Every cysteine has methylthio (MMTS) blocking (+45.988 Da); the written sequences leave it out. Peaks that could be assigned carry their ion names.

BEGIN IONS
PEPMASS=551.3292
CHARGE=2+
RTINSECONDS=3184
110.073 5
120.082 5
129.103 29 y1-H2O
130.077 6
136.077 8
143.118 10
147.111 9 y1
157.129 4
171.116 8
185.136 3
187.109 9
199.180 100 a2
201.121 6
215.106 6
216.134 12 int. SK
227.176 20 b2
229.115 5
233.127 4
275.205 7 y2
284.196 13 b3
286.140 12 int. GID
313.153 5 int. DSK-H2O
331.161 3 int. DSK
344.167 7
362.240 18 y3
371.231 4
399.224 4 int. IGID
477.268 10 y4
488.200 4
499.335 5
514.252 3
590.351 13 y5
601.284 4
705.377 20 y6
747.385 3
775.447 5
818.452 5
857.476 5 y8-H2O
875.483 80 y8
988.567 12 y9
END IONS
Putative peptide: IIGIDIDSKK 0.99
Mods: none
Elemental formula: C49H88N12O16
Monoisotopic mass: 1100.6441 Da
Bond coverage: 9 of 9
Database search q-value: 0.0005
Order taken from the database: none

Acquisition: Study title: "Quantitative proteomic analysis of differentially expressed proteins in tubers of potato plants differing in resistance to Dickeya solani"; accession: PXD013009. Material from Solanum tuberosum was analysed. Sample conditions: material: tuber tissue. The digestion used trypsin. Run on Q Exactive.